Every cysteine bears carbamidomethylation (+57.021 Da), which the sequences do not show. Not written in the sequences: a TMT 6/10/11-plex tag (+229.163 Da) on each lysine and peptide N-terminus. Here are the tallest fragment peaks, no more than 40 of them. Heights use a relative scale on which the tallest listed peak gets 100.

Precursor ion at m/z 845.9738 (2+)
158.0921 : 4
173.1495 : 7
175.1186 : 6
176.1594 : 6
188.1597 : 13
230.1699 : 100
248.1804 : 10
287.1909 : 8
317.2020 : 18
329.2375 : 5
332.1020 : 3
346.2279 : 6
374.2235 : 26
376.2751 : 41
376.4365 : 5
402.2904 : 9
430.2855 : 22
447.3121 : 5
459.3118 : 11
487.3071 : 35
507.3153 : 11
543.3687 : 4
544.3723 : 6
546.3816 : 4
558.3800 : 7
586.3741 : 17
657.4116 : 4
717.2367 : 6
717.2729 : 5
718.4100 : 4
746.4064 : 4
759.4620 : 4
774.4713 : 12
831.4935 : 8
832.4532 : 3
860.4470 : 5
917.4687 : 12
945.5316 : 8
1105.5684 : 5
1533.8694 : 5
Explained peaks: [(230.1699, "whole tag"), (287.1909, "b1+"), (332.1020, "CNG internal"), (346.2279, "a2+"), (374.2235, "b2+"), (376.2751, "y1+"), (459.3118, "a3+"), (487.3071, "b3+"), (507.3153, "y2+"), (558.3800, "a4+"), (586.3741, "b4+"), (718.4100, "a5+"), (746.4064, "b5+"), (774.4713, "y5+"), (831.4935, "y6+"), (832.4532, "a6+"), (860.4470, "b6+"), (917.4687, "b7+"), (945.5316, "y7+"), (1105.5684, "y8+")]
Interpretation: GSLVCNGPGLMK
How sure: 99%
Next best: none
Mods: only the fixed ones; Formula: C67[13C]8H129N17[15N]2O20S2; Calculated mass: 1689.9312 Da; Precursor error: +1.1 ppm; Share of listed intensity explained: 69%; Backbone bonds with an ion: 9 of 11; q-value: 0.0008; Neutral mass: 1689.933 Da; Order not fixed by the main ion series: P8-L10

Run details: Peptides were generated by digestion with trypsin. The data come from Q Exactive HF. Multiply charged fragments may be listed at their singly charged m/z, since the data were charge-deconvoluted.